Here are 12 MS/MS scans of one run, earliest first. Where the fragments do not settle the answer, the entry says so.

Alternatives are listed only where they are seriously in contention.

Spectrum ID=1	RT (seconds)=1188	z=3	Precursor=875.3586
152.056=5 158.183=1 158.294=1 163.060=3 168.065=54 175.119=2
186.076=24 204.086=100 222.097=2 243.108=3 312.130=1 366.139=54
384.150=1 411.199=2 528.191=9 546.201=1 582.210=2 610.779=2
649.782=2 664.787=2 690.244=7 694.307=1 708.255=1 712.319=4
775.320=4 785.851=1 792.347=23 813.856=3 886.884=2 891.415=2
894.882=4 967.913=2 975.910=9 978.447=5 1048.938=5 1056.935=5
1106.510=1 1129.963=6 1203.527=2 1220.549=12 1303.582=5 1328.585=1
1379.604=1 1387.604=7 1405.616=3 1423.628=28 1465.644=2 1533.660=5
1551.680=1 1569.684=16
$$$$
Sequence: N(HexNAc3Hex4Fuc1)QSVPLSC(cam)C(cam)R [fairly high, 90%]
Share of listed intensity explained: 84%
Fragment assignments:
  168.065 ox HexNAc-2H2O
  175.119 y1
  186.076 ox HexNAc-H2O
  204.086 ox HexNAc
  243.108 b2
  312.130 b3-H2O
  366.139 ox HexHexNAc
  411.199 b4-H2O
  528.191 ox Hex2HexNAc
  582.210 y4
  610.779 Y0++
  712.319 Y1++
  775.320 y6-NH3
  792.347 y6
  813.856 Y2++
  886.884 Y2+Fuc++
  891.415 y7
  894.882 Y3++
  975.910 Y4++
  978.447 y8
  1056.935 Y5++
  1106.510 y9
  1220.549 Y0
  1423.628 Y1
  1569.684 Y1+Fuc

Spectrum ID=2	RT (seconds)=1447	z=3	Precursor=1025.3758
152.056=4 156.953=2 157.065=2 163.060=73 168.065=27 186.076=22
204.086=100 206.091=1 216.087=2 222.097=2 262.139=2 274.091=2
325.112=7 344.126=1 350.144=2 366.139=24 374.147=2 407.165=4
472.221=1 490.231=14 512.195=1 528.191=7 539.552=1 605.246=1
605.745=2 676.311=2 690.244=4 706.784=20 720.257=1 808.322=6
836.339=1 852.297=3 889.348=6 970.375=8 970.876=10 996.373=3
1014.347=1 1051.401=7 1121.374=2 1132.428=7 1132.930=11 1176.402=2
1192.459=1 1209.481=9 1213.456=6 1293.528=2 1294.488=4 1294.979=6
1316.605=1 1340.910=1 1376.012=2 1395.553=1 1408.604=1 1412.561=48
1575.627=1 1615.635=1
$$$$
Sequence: VNC(cam)C(cam)WPMDK, glycosylated (about 1865 Da of glycan, composition uncertain) [fairly high, 90%]
Fragment assignments:
  168.065 ox HexNAc-2H2O
  186.076 ox HexNAc-H2O
  204.086 ox HexNAc
  262.139 y2
  344.126 int. PMD
  366.139 ox HexHexNAc
  374.147 b3
  472.221 y4-H2O
  490.231 y4
  528.191 ox Hex2HexNAc
  605.246 Y0++
  676.311 y5
  706.784 Y1++
  720.257 b5
  808.322 Y2++
  836.339 y6
  889.348 Y3++
  970.375 Y4++
  970.876 Y4++ M+1
  996.373 y7
  1051.401 Y5++
  1209.481 Y0
  1412.561 Y1
  1615.635 Y2

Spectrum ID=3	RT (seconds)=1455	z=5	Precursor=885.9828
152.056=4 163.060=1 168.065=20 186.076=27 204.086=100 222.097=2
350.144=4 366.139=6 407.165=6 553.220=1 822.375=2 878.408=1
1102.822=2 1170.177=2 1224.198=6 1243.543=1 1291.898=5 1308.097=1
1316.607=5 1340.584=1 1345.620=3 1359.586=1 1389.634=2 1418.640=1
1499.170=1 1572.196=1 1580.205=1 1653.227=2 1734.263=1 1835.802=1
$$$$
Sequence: unassigned

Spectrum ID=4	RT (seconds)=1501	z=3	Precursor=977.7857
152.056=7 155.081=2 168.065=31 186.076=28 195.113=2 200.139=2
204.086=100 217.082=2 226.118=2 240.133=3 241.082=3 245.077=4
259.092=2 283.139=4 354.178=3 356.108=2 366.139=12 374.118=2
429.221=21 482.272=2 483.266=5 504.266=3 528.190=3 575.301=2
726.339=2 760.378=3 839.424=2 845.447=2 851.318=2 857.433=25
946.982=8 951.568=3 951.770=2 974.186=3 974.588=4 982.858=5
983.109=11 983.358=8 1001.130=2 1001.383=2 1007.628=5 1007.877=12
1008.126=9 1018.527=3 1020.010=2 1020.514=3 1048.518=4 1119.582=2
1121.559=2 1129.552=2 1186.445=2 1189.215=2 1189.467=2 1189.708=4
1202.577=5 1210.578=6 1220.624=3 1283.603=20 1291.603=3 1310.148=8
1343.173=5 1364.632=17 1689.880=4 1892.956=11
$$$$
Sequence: LEN(HexNAc3Hex3Fuc1)ITTGTYTIHAQK [fairly high, 90%]
Share of listed intensity explained: 50%
Fragment assignments:
  168.065 ox HexNAc-2H2O
  186.076 ox HexNAc-H2O
  204.086 ox HexNAc
  366.139 ox HexHexNAc
  483.266 y4
  528.190 ox Hex2HexNAc
  845.447 Y0++
  946.982 Y1++
  1018.527 y9
  1020.010 Y1+Fuc++
  1020.514 Y1+Fuc++ M+1
  1048.518 Y2++
  1119.582 y10
  1121.559 Y2+Fuc++
  1129.552 Y3++
  1210.578 Y4++
  1220.624 y11
  1291.603 Y5++
  1689.880 Y0
  1892.956 Y1

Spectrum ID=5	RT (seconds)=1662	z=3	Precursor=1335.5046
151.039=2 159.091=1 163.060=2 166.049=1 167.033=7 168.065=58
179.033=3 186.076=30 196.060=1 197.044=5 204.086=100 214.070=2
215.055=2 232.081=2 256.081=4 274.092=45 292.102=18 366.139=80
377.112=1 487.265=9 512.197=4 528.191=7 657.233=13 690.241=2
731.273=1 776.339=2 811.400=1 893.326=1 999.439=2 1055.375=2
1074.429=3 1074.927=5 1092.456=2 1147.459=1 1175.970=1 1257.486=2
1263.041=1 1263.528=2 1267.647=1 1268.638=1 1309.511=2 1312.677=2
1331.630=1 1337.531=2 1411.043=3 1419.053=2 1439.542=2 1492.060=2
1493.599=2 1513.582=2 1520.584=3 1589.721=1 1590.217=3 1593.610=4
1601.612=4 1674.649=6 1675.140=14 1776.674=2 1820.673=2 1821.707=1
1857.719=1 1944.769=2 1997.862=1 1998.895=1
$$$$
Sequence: GN(HexNAc4Hex5Fuc1NeuAc1)FSTEGC(cam)GC(cam)VC(cam)EPGWK [fairly high, 90%]
Share of listed intensity explained: 77%
Fragment assignments:
  159.091 imm(W)
  168.065 ox HexNAc-2H2O
  186.076 ox HexNAc-H2O
  204.086 ox HexNAc
  274.092 ox NeuAc-H2O
  292.102 ox NeuAc
  366.139 ox HexHexNAc
  487.265 y4
  512.197 ox HexHexNAcFuc
  528.191 ox Hex2HexNAc
  657.233 ox HexHexNAcNeuAc
  776.339 y6
  893.326 b9-NH3
  1074.429 y9-H2O
  1092.456 y9
  1147.459 Y1+Fuc++
  1175.970 Y2++
  1309.511 y11
  1419.053 Y5++
  1944.769 Y0

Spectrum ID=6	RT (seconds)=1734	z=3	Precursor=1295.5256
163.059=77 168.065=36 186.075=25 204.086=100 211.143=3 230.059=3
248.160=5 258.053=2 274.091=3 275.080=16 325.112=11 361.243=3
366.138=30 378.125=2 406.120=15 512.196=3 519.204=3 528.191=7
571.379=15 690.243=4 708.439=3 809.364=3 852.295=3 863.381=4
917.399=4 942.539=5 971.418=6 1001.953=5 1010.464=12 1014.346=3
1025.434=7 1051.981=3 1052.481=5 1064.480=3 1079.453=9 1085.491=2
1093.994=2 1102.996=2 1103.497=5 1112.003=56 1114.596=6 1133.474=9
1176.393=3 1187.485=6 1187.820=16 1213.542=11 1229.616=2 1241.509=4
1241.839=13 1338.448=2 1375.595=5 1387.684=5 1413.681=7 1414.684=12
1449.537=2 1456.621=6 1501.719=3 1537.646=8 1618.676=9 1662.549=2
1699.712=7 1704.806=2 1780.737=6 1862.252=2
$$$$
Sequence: C(cam)NMINGTDGDSFHPLITK, glycosylated (about 1865 Da of glycan, composition uncertain) [fairly high, 90%]
Fragment assignments:
  168.065 ox HexNAc-2H2O
  186.075 ox HexNAc-H2O
  204.086 ox HexNAc
  211.143 int. PL
  248.160 y2
  258.053 b2-NH3
  275.080 b2
  361.243 y3
  366.138 ox HexHexNAc
  378.125 a3
  406.120 b3
  519.204 b4
  528.191 ox Hex2HexNAc
  571.379 y5
  708.439 y6
  809.364 Y2+++
  863.381 Y3+++
  917.399 Y4+++
  942.539 y8
  971.418 Y5+++
  1010.464 Y0++
  1112.003 Y1++
  1114.596 y10
  1213.542 Y2++
  1229.616 y11
  1375.595 Y4++
  1387.684 y13
  1449.537 b13
  1456.621 Y5++
  1501.719 y14

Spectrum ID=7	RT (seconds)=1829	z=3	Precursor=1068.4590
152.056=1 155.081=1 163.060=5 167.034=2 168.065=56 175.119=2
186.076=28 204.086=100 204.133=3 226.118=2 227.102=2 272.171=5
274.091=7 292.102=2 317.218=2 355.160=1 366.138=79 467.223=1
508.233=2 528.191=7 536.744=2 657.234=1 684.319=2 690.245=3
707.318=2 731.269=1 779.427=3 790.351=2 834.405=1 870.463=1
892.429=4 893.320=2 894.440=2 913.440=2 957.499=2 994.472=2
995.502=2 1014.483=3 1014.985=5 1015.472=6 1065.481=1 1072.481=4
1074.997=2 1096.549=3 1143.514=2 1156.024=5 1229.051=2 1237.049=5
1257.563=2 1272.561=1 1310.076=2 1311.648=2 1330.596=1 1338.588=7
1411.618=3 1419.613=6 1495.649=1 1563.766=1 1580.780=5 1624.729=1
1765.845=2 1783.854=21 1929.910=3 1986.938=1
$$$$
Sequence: EAGNITTDGYEILGK plus an N-glycan near 1623 Da; its composition is open [fairly high, 90%]
Fragment assignments:
  168.065 ox HexNAc-2H2O
  186.076 ox HexNAc-H2O
  204.086 ox HexNAc
  204.133 y2
  317.218 y3
  366.138 ox HexHexNAc
  467.223 b5-H2O
  528.191 ox Hex2HexNAc
  779.427 y7
  892.429 Y1++
  995.502 y9
  1074.997 Y3++
  1096.549 y10
  1156.024 Y4++
  1237.049 Y5++
  1580.780 Y0
  1783.854 Y1
  1986.938 Y2

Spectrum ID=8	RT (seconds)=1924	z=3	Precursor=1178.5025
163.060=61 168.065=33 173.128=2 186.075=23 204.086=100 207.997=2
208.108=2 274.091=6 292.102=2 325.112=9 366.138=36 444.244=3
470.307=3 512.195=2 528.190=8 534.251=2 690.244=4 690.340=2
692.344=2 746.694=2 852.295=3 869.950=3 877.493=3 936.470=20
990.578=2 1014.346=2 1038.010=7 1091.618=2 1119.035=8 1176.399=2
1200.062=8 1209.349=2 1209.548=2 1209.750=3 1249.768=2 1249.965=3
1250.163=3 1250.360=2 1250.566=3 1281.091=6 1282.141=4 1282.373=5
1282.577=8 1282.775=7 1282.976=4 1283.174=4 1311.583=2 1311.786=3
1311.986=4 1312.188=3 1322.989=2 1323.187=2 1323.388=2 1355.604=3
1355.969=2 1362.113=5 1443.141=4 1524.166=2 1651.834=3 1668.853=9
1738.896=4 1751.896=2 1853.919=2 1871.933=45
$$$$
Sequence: TVIRPFYLTNSSGVD, glycosylated (about 1865 Da of glycan, composition uncertain) [fairly high, 90%]
Fragment assignments:
  168.065 ox HexNAc-2H2O
  173.128 a2
  186.075 ox HexNAc-H2O
  204.086 ox HexNAc
  366.138 ox HexHexNAc
  470.307 b4
  528.190 ox Hex2HexNAc
  692.344 Y2+++
  877.493 b7
  936.470 Y1++
  990.578 b8
  1038.010 Y2++
  1091.618 b9
  1119.035 Y3++
  1200.062 Y4++
  1281.091 Y5++
  1668.853 Y0
  1871.933 Y1

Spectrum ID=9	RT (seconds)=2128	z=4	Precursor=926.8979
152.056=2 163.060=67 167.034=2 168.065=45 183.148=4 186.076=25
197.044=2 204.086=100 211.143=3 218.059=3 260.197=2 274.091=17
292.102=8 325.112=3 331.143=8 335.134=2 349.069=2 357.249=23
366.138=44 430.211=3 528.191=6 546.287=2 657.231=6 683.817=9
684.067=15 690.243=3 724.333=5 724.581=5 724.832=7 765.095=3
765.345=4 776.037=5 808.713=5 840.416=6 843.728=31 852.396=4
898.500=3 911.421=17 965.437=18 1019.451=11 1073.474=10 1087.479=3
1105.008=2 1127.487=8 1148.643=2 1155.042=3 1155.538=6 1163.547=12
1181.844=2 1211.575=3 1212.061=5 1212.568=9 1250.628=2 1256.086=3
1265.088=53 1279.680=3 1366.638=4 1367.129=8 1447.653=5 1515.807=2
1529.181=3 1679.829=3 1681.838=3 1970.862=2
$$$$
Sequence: YGNMTEDHVMHLLQNADPLK carrying about 1378 Da of N-glycan of unsettled composition [fairly high, 90%]
Fragment assignments:
  168.065 ox HexNAc-2H2O
  183.148 int. PL-CO
  186.076 ox HexNAc-H2O
  204.086 ox HexNAc
  211.143 int. PL
  260.197 y2
  335.134 b3
  357.249 y3
  366.138 ox HexHexNAc
  528.191 ox Hex2HexNAc
  683.817 Y2++++
  684.067 Y2++++ M+1
  724.333 Y3++++
  724.581 Y3++++ M+1
  724.832 Y3++++ M+2
  776.037 Y0+++
  843.728 Y1+++
  898.500 y8
  911.421 Y2+++
  965.437 Y3+++
  1019.451 Y4+++
  1073.474 Y5+++
  1148.643 y10
  1163.547 Y0++
  1265.088 Y1++
  1279.680 y11
  1366.638 Y2++
  1367.129 Y2++ M+1
  1447.653 Y3++
  1515.807 y13

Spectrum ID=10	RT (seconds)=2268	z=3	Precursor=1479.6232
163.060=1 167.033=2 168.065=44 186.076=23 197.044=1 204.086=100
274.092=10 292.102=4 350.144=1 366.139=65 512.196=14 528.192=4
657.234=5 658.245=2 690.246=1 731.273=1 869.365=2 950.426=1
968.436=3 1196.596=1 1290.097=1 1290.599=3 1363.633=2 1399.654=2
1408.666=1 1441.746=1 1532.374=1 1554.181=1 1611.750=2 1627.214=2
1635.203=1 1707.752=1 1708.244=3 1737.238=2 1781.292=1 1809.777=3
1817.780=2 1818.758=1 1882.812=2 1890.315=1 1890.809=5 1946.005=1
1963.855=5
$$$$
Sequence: unassigned

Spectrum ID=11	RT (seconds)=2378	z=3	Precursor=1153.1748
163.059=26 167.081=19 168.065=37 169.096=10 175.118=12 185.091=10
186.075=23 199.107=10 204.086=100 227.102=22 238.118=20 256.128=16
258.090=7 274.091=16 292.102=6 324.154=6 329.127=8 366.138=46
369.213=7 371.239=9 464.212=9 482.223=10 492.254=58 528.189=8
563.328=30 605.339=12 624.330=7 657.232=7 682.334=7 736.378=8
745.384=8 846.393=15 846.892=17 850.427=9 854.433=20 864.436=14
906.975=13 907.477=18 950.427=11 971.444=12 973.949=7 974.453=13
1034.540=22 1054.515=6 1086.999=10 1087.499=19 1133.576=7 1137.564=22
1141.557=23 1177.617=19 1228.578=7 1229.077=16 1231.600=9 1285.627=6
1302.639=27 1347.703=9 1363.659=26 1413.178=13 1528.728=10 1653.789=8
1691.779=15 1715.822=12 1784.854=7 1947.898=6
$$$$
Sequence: no confident match

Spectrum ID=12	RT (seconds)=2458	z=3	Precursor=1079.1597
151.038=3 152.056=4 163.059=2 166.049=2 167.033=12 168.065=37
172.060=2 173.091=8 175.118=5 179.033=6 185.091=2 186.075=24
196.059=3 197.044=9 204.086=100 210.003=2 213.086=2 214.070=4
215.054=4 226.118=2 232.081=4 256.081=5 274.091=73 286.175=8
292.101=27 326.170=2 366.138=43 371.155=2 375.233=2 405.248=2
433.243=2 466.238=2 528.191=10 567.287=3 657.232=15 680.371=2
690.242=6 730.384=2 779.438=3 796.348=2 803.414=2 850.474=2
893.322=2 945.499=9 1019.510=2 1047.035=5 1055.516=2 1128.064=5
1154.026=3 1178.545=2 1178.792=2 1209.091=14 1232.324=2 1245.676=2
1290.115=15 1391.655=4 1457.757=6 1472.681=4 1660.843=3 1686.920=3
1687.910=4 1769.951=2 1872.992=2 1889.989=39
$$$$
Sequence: TALFPDLLAQGN(HexNAc3Hex4NeuAc1)ASLR [fairly high, 90%]
Share of listed intensity explained: 78%
Fragment assignments:
  168.065 ox HexNAc-2H2O
  173.091 b2
  175.118 y1
  185.091 int. PD-CO
  186.075 ox HexNAc-H2O
  204.086 ox HexNAc
  213.086 int. PD
  274.091 ox NeuAc-H2O
  286.175 b3
  292.101 ox NeuAc
  326.170 int. PDL
  366.138 ox HexHexNAc
  375.233 y3
  405.248 a4
  433.243 b4
  528.191 ox Hex2HexNAc
  657.232 ox HexHexNAcNeuAc
  945.499 Y1++
  1047.035 Y2++
  1128.064 Y3++
  1209.091 Y4++
  1290.115 Y5++
  1686.920 Y0
  1687.910 Y0 M+1
  1889.989 Y1

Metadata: The proteins underwent trypsin digestion. The experiment used HCD for fragmentation.